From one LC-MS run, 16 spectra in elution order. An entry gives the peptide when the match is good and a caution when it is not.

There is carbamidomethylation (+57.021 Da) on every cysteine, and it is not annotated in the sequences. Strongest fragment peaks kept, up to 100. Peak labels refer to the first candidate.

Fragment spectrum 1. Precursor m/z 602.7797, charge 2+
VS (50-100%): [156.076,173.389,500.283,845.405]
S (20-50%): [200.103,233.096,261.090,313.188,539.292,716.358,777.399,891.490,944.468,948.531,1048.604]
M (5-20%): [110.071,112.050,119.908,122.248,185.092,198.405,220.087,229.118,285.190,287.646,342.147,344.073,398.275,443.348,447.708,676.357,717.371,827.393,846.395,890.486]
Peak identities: y4 = 500.28 | y6 +TD = 716.36 | y7 +E = 845.41 | y8 +V = 944.47 | b2 +EM = 261.09 | y7-H2O = 827.39 | b3-H2O = 342.15 | a2 = 233.10
Sequence: EMVETDPEVR
Probability: 90%
Formula: C49H81N13O20S
Mass error: +0.6 ppm
Share of listed intensity explained: 39%
Cleavages seen: 4 of 9
Organism: Ferrimicrobium acidiphilum
Neutral mass: 1203.545 Da

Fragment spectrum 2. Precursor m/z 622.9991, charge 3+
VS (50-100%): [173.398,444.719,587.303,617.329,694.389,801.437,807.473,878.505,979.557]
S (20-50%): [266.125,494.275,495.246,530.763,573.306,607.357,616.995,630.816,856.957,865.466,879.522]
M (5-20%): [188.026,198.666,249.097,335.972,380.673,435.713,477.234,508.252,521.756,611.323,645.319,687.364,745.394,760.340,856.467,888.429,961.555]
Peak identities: y4 = 494.28 | y5 +L = 607.36 | y6 +S = 694.39 | y7 +L = 807.47 | y8 +A = 878.51 | y9 +T = 979.56 | y14 2+ = 801.44 | y15 2+ +Q = 865.47 | b2 +HQ = 266.13 | b4 +LE = 508.25 | b6 +HD = 760.34 | b6 2+ = 380.67 | b7 +K = 888.43 | b7 2+ = 444.72 | b8 2+ +T = 495.25 | b9 2+ +A = 530.76 | b10 2+ +L = 587.30 | b11 2+ +S = 630.82 | b12 2+ +L = 687.36 | y9-H2O = 961.56 | y15-H2O 2+ = 856.47 | y15-NH3 2+ = 856.96 | b2-NH3 = 249.10 | b7-H2O 2+ = 435.71 | b9-H2O 2+ = 521.76 | precursor-H2O 3+ = 617.00 | precursor-NH3 3+ = 617.33
Sequence: HQLEHDKTALSLGYVR
Probability: 99%
Formula: C82H131N25O25
Mass error: +0.4 ppm
Share of listed intensity explained: 84%
Cleavages seen: 10 of 15
Organism: Ferrimicrobium acidiphilum
Neutral mass: 1865.975 Da

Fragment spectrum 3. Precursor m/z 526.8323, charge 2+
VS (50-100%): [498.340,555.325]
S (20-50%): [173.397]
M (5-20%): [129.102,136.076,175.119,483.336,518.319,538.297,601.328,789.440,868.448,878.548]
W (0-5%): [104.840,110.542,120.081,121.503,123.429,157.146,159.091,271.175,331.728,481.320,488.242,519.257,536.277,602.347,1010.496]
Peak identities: y1 +R = 175.12 | y4 +PLL = 498.34 | b5 = 555.33 | b8 +PLL = 878.55 | y2-NH3 = 271.18 | y4-NH3 = 481.32 | b5-NH3 = 538.30 | precursor-NH3 2+ = 518.32
Sequence: RIAVDPLLR
Probability: 90%
Formula: C47H85N15O12
Mass error: -0.2 ppm
Share of listed intensity explained: 68%
Cleavages seen: 2 of 8
Organism: Ferrimicrobium acidiphilum
Neutral mass: 1051.650 Da

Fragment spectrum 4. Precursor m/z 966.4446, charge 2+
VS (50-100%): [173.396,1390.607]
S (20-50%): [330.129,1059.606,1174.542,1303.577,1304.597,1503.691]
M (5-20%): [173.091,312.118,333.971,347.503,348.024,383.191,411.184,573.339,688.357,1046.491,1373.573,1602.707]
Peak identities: y5 = 573.34 | y6 +D = 688.36 | y10 = 1174.54 | y11 +E = 1303.58 | y12 +S = 1390.61 | y13 +L = 1503.69 | b3 +EAE = 330.13 | y12-NH3 = 1373.57 | b3-H2O = 312.12 | b4-H2O = 411.18 | a2 = 173.09
Sequence: EAEVLSEENQDDGIEVR
Probability: 90%
Formula: C78H126N22O35
Mass error: -0.5 ppm
Share of listed intensity explained: 63%
Cleavages seen: 7 of 16
Organism: Ferrimicrobium acidiphilum
Neutral mass: 1930.875 Da

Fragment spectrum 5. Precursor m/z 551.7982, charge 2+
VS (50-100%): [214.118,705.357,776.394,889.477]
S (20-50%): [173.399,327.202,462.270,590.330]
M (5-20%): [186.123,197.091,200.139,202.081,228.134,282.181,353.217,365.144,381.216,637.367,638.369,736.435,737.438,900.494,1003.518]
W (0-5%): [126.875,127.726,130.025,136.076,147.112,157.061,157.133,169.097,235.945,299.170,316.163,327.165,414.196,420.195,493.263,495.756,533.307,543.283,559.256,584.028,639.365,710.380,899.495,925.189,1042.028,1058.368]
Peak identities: y1 +K = 147.11 | y4 +PFA = 462.27 | y5 +A = 533.31 | y6 +G = 590.33 | y7 +D = 705.36 | y8 +A = 776.39 | y9 +L = 889.48 | y10 +N = 1003.52 | b2 +VN = 214.12 | b3 +L = 327.20 | y2-H2O = 200.14 | y10-H2O 2+ = 493.26 | b2-NH3 = 197.09 | b4-NH3 = 381.22 | a2 = 186.12 | precursor-NH3 2+ = 543.28 | int. AP = 169.10 | int. NL = 228.13 | int. NLA = 299.17 | int. APF = 316.16 | int. NLAD = 414.20
Sequence: VNLADGAPFAK
Probability: 99%
Formula: C50H79N13O15
Mass error: -0.0 ppm
Share of listed intensity explained: 71%
Cleavages seen: 8 of 10
Organism: Ferrimicrobium acidiphilum
Neutral mass: 1101.582 Da
Apparently also in the isolation window: SNYVYLSVR (2+, m/z 550.79): b2 = 202.08 | b3 = 365.14 | y5 = 637.37 | y6 = 736.44 | y7 = 899.50

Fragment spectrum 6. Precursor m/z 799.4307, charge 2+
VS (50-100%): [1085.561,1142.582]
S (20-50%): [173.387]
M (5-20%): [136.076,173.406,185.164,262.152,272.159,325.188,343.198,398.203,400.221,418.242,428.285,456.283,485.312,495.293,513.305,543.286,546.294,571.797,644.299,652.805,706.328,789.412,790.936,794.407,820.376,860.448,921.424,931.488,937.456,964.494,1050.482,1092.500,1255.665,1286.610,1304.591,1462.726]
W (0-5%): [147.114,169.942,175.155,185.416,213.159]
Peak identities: y1 +K = 147.11 | y8 = 789.41 | y9 +A = 860.45 | y10 +A = 931.49 | y12 +PG = 1085.56 | y12 2+ = 543.29 | y13 +G = 1142.58 | y13 2+ = 571.80 | y14 +L = 1255.67 | b3 +GIT = 272.16 | b4 +A = 343.20 | b5 +L = 456.28 | b6 +G = 513.31 | b4-H2O = 325.19 | b6-H2O = 495.29 | a5 = 428.29 | a6 = 485.31
Sequence: GITALGPGAAGAQLEGSK
Probability: 90%
Formula: C68H116N20O24
Mass error: -0.2 ppm
Share of listed intensity explained: 57%
Cleavages seen: 8 of 17
Organism: Ferrimicrobium acidiphilum
Neutral mass: 1596.847 Da
Apparently also in the isolation window: LVNGVMTCESPGTGATNCGAGVSR (3+, m/z 799.03): b2 = 213.16 | y2 = 262.15 | y4 = 418.24 | y7 = 706.33 | y8 = 820.38 | y9 = 921.42

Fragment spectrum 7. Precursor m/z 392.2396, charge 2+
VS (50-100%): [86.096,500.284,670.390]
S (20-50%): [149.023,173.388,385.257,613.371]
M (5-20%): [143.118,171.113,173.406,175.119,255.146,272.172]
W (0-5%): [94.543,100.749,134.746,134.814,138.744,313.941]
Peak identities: y1 +R = 175.12 | y2 +P = 272.17 | y3 +L = 385.26 | y4 +D = 500.28 | y5 +I = 613.37 | y6 +G = 670.39 | b2 +LG = 171.11 | y2-NH3 = 255.15 | a2 = 143.12 | imm(L/I) = 86.10
Sequence: LGIDLPR
Probability: 99%
Formula: C35H62N10O10
Mass error: -0.5 ppm
Share of listed intensity explained: 82%
Cleavages seen: 6 of 6
Organism: Ferrimicrobium acidiphilum
Neutral mass: 782.465 Da

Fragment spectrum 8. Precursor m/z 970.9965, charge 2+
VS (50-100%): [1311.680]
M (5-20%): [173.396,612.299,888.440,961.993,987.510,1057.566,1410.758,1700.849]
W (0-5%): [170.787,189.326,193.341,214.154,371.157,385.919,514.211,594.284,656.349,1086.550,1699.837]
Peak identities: y8 = 888.44 | y9 +V = 987.51 | y13 = 1311.68 | y13 2+ = 656.35 | y14 +V = 1410.76 | y17 +SDS = 1699.84 | b5-NH3 = 514.21 | b6-H2O = 612.30 | a2 = 214.15 | precursor-H2O 2+ = 961.99 | y17 iso1 = 1700.85
Sequence: QISDSVPGAVVGTCPANLR
Probability: 90%
Formula: C81H137N25O28S
Mass error: -0.1 ppm
Share of listed intensity explained: 78%
Cleavages seen: 5 of 18
Organism: Ferrimicrobium acidiphilum
Neutral mass: 1939.978 Da

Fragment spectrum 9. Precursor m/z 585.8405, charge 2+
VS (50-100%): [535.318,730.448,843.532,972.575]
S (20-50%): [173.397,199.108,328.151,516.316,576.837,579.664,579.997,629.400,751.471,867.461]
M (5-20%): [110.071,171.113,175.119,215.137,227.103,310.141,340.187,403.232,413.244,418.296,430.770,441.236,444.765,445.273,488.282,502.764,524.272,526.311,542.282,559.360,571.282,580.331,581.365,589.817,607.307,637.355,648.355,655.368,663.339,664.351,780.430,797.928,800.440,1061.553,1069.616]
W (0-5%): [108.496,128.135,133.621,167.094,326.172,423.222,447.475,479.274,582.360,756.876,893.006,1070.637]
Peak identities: y1 +R = 175.12 | y3 +LD = 403.23 | y4 +I = 516.32 | y5 +I = 629.40 | y6 +T = 730.45 | y7 +L = 843.53 | y8 +E = 972.58 | y9 2+ +P = 535.32 | b2 +TP = 199.11 | b3 +E = 328.15 | b4 +L = 441.24 | b5 +T = 542.28 | b6 +I = 655.37 | y9-H2O 2+ = 526.31 | b3-H2O = 310.14 | b4-H2O = 423.22 | b5-H2O = 524.27 | b6-H2O = 637.36 | a2 = 171.11 | a4 = 413.24 | precursor-H2O 2+ = 576.84 | int. LT = 215.14 | int. PE = 227.10 | int. PEL = 340.19
Sequence: TPELTIILDR
Probability: 99%
Formula: C52H91N13O17
Mass error: +0.7 ppm
Share of listed intensity explained: 62%
Cleavages seen: 8 of 9
Organism: Ferrimicrobium acidiphilum
Neutral mass: 1169.666 Da

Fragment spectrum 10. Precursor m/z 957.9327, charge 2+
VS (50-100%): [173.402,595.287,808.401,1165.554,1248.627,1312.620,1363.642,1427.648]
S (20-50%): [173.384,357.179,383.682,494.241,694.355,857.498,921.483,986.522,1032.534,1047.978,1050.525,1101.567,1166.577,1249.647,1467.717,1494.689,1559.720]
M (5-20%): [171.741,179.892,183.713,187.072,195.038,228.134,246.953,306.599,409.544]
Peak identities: y4 = 494.24 | y5 +T = 595.29 | y6 +V = 694.36 | y7 +N = 808.40 | y8 +L = 921.48 | y9 +E = 1050.53 | y10 +D = 1165.55 | y11 +F = 1312.62 | y12 +D = 1427.65 | b3 +GLG = 228.13 | b4 +E = 357.18 | y9-CH4SO = 986.52 | y11-CH4SO = 1248.63 | y12-CH4SO = 1363.64 | y13-CH4SO = 1494.69 | int. GE = 187.07
Sequence: GLGEMDFDELNVTTM(+15.99)AR
Probability: 99%
Formula: C79H127N21O30S2
Mass error: +0.5 ppm
Share of listed intensity explained: 60%
Cleavages seen: 11 of 16
Organism: Ferrimicrobium acidiphilum
Neutral mass: 1913.851 Da

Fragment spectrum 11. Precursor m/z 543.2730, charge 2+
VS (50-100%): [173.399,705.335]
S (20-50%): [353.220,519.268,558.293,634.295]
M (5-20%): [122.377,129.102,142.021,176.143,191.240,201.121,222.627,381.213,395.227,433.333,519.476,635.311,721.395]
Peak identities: y4 = 519.27 | y5 +D = 634.30 | y6 +A = 705.34 | b4 = 381.21 | a4 = 353.22
Sequence: (-17.03)-QLGVADSWAR
Probability: 90%
Formula: C48H72N14O15
Mass error: +1.2 ppm
Share of listed intensity explained: 49%
Cleavages seen: 3 of 9
Organism: Ferrimicrobium acidiphilum
Neutral mass: 1084.531 Da

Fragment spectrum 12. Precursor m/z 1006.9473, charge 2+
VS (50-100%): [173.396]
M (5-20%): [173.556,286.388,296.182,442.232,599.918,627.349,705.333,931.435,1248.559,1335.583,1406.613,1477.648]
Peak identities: y6 = 705.33 | y11 = 1248.56 | y12 +S = 1335.58 | y13 +A = 1406.61 | y14 +A = 1477.65
Sequence: AFWMAASGEEIDAVEACR
Probability: 90%
Formula: C86H129N23O29S2
Mass error: +1.6 ppm
Share of listed intensity explained: 27%
Cleavages seen: 5 of 17
Organism: Ferrimicrobium acidiphilum
Neutral mass: 2011.880 Da

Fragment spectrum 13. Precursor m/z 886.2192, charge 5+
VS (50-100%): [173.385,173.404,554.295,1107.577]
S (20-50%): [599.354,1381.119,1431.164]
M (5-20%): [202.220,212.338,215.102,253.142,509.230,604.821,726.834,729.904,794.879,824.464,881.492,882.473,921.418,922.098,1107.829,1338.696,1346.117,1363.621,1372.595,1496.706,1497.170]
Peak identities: y5 = 599.35 | y7 +PQ = 824.46 | y8 +G = 881.49 | y10 +PE = 1107.58 | y10 2+ = 554.30 | y11 2+ +T = 604.82 | b2 +VD = 215.10 | b25 2+ = 1381.12 | b25-NH3 2+ = 1372.60
Sequence: VDVGWSEAPEAHHWELFLQDNDGGAVMVETPEGPQPVEVR
Probability: 60%
Close rivals: anything else - 40%
Neutral mass: 4426.060 Da

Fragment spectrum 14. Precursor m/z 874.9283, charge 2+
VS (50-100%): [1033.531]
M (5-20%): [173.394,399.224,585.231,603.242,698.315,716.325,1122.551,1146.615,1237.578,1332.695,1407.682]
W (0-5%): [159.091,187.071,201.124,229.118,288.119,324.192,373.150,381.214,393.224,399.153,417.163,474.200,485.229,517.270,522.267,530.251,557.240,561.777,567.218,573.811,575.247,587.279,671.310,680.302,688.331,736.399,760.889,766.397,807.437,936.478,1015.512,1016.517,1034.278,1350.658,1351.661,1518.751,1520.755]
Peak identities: y3 +AFR = 393.22 | y4 +E = 522.27 | y6 +TI = 736.40 | y7 +A = 807.44 | y8 +E = 936.48 | y9 +P = 1033.53 | y9 2+ = 517.27 | y10 +L = 1146.62 | y10 2+ = 573.81 | y11 +W = 1332.70 | y13 +GE = 1518.75 | b3 +ETG = 288.12 | b4 +E = 417.16 | b5 +W = 603.24 | b6 +L = 716.33 | y9-H2O = 1015.51 | b4-H2O = 399.15 | b5-H2O = 585.23 | b6-H2O = 698.32 | a5 = 575.25 | a6 = 688.33 | int. GE = 187.07 | int. GEW = 373.15 | int. TGEW = 474.20 | imm(W) = 159.09 | y9-H2O iso1 = 1016.52
Sequence: ETGEWLPEATIEAFR
Probability: 99%
Formula: C79H117N19O26
Mass error: +0.2 ppm
Share of listed intensity explained: 72%
Cleavages seen: 10 of 14
Organism: Ferrimicrobium acidiphilum
Neutral mass: 1747.842 Da

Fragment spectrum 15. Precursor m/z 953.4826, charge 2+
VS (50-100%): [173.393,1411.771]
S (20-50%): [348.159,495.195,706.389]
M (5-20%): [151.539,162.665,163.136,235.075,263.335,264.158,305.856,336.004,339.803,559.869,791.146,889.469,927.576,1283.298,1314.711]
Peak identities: y12 = 1314.71 | y13 +P = 1411.77 | y13 2+ = 706.39 | b2 +SM(+15.99) = 235.08 | b3 +L = 348.16 | b4 +M(+15.99) = 495.20
Sequence: SM(+15.99)LM(+15.99)PPIEVLLEETGSK
Probability: 90%
Formula: C82H140N18O29S2
Mass error: +1.6 ppm
Share of listed intensity explained: 52%
Cleavages seen: 4 of 16
Organism: Ferrimicrobium acidiphilum
Neutral mass: 1904.951 Da

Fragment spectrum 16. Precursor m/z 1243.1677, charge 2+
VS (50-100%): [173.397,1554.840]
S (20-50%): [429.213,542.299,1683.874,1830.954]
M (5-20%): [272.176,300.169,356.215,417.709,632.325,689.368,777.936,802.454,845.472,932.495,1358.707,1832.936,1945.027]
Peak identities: y8 = 845.47 | y13 = 1358.71 | y15 +PV = 1554.84 | y15 2+ = 777.94 | y16 +E = 1683.87 | y17 +F = 1830.95 | b2 +IW = 300.17 | b3 +E = 429.21 | b4 +L = 542.30 | b6 +LF = 802.45 | a2 = 272.18
Sequence: IWELLFEPVNANTLGLMAQAVR
Probability: 90%
Formula: C114H181N29O31S
Mass error: +0.4 ppm
Share of listed intensity explained: 63%
Cleavages seen: 8 of 21
Organism: Ferrimicrobium acidiphilum
Neutral mass: 2484.321 Da

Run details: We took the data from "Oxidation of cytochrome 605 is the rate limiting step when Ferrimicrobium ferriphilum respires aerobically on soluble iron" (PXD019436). The sample was sourced from Ferrimicrobium acidiphilum DSM 19497. Sample details: run type: fraction series; strain: DSM 19497; material: cells; fraction: basic reverse phase fraction 09. Enzyme: trypsin. Precursors were fragmented using HCD; instrument: Orbitrap Fusion.